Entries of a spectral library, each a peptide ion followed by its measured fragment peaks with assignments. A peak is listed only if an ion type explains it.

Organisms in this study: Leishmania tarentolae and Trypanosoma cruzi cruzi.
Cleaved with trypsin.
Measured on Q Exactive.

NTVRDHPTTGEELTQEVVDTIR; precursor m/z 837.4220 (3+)
175.1184, int 0.11 = y1;
389.2495, int 0.26 = y3;
452.2246, int 0.10 = b8-H2O²⁺;
458.2240, int 0.06 = int TQEV;
461.2306, int 0.11 = b8²⁺;
471.2554, int 0.11 = y8-H2O²⁺;
502.7485, int 0.13 = b9-H2O²⁺;
504.2785, int 0.22 = y4;
511.7535, int 0.06 = b9²⁺;
531.2585, int 0.07 = b10-H2O²⁺;
540.2625, int 0.10 = b10²⁺;
586.2945, int 0.17 = b5;
595.7773, int 0.07 = b11-H2O²⁺;
603.3455, int 0.30 = y5;
604.7853, int 0.38 = b11²⁺;
615.2562, int 0.07 = int PTTGEE;
660.3020, int 0.12 = b12-H2O²⁺;
669.3057, int 1.00 = b12²⁺;
695.3542, int 0.14 = a6;
702.4120, int 0.45 = y6;
717.3369, int 0.07 = b13-NH3²⁺;
723.3516, int 0.93 = b6;
725.8489, int 0.36 = b13²⁺;
767.3677, int 0.26 = b14-H2O²⁺;
776.3757, int 0.16 = b14²⁺;
813.4419, int 0.06 = y7-H2O;
831.4485, int 0.61 = y7;
831.7460, int 0.24 = prec-NH3³⁺;
831.8915, int 0.07 = b15-NH3²⁺;
840.3941, int 0.14 = b15²⁺;
885.4457, int 0.06 = y16-H2O²⁺;
894.4506, int 0.12 = y16²⁺;
895.9214, int 0.09 = b16-H2O²⁺;
904.9286, int 0.19 = b16²⁺;
942.4877, int 0.10 = y8-NH3;
954.4592, int 0.07 = b17²⁺;
959.5148, int 0.49 = y8;
1043.5339, int 0.05 = y9-NH3;
1060.5602, int 0.84 = y9;
1173.6410, int 0.28 = y10;
1208.5657, int 0.09 = b11;
1302.6779, int 0.18 = y11;
1337.6000, int 0.15 = b12;
1431.7168, int 0.09 = y12;
1450.6919, int 0.08 = b13;
1488.7604, int 0.21 = y13;
1589.7849, int 0.15 = y14;
1690.8240, int 0.06 = y15
Reliability: firm